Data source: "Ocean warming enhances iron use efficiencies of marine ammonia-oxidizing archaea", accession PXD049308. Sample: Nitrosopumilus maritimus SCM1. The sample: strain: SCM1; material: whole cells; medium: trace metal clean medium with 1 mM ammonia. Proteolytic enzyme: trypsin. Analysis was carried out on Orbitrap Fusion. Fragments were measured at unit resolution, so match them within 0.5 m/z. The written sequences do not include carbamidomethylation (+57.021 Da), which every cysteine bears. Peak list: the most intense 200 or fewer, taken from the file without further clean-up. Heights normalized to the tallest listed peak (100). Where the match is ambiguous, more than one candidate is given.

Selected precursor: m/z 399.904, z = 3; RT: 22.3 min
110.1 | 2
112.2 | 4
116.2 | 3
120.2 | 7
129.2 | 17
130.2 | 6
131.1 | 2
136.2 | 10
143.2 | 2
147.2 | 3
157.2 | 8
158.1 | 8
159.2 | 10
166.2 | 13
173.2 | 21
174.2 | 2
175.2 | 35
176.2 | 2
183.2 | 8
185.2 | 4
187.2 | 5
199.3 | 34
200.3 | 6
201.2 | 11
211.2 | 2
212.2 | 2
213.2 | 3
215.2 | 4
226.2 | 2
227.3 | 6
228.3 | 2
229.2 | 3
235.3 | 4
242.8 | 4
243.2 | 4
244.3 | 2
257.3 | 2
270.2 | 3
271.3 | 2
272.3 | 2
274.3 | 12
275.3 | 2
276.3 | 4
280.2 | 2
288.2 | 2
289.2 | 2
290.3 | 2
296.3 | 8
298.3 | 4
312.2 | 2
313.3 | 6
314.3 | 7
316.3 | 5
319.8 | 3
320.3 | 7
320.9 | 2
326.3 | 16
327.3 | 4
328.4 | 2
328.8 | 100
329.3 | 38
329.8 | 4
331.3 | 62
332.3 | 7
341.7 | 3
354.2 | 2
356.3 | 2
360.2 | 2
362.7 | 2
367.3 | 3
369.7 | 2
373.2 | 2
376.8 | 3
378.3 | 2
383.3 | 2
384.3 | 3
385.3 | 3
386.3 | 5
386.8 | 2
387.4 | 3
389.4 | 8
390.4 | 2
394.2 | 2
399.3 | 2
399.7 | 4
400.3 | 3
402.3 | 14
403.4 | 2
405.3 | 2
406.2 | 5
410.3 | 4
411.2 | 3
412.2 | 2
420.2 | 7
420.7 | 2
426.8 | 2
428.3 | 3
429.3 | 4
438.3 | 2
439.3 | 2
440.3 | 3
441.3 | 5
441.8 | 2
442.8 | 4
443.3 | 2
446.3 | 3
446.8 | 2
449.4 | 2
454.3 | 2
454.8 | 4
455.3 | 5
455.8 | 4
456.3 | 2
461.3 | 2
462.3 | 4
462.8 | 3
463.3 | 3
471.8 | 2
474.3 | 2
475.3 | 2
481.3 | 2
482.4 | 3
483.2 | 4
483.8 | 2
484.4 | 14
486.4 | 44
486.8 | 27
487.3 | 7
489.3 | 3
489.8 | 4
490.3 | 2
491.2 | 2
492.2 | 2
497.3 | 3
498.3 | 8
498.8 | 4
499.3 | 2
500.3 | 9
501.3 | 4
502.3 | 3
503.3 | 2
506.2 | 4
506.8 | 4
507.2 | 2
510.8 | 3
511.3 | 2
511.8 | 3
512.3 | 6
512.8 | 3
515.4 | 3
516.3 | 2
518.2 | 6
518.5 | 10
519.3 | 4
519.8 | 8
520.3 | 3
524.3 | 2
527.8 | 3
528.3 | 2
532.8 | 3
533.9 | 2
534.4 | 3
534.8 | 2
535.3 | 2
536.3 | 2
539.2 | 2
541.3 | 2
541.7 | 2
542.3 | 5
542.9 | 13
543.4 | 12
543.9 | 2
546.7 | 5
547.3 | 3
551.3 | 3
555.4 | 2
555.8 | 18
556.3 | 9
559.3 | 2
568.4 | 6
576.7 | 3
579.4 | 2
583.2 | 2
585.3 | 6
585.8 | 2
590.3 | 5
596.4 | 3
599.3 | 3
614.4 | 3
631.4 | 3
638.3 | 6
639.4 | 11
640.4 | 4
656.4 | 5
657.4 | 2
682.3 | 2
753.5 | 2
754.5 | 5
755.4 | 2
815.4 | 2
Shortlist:
* IISLDPIDRR - confident, 99%
Mods: none
Chemical formula: C52H92N16O16
Monoisotopic mass: 1196.6877 Da
Explained intensity: 29%
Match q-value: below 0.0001
Source protein: Aspartate carbamoyltransferase catalytic subunit (pyrB, A9A2Q5)
Protein positions: 30-39
Organism: Nitrosopumilus maritimus
Annotated peaks:
y2++: 166.2
y1: 175.2
a2: 199.3
b2: 227.3
y5++: 328.8
y2: 331.3
y3: 446.3
y8++: 486.4
y9++: 542.9
b6: 639.4
b6 M+1: 640.4
y5: 656.4
y5 M+1: 657.4